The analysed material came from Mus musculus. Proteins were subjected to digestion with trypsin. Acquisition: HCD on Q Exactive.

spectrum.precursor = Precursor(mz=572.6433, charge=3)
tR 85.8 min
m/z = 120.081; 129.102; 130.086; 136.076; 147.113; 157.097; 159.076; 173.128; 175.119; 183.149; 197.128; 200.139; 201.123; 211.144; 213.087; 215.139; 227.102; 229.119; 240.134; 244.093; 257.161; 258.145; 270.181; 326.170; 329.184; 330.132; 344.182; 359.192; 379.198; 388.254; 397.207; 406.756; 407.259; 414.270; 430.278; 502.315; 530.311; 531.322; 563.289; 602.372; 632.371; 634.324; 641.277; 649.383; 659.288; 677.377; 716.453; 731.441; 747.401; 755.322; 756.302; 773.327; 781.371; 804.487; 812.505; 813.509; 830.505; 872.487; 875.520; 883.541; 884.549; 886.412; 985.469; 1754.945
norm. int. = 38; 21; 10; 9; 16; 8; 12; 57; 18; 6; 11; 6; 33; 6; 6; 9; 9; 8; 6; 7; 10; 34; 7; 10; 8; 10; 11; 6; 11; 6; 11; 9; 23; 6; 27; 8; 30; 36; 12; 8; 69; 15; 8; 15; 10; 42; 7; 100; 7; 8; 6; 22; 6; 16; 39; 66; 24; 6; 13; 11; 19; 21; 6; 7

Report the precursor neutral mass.
Neutral mass: 1714.908 Da; formula: (m/z − 1.00728) × 3.

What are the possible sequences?
TVEEAENIVVTTGVVR - confident, 99%

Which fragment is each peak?
129.102: internal GV-CO | 157.097: internal GV | 159.076: internal TG | 173.128: a2 | 175.119: y1 | 201.123: b2 | 229.119: internal VE | 240.134: internal TGV-H2O | 244.093: internal EN | 257.161: y2-NH3 | 258.145: internal TGV | 359.192: internal VTTG | 406.756: y8-H2O²⁺ | 430.278: y4 | 531.322: y5 | 632.371: y6 | 641.277: b6-H2O | 659.288: b6 | 731.441: y7 | 755.322: b7-H2O | 756.302: b7-NH3 | 773.327: b7 | 812.505: y8-H2O | 830.505: y8 | 886.412: b8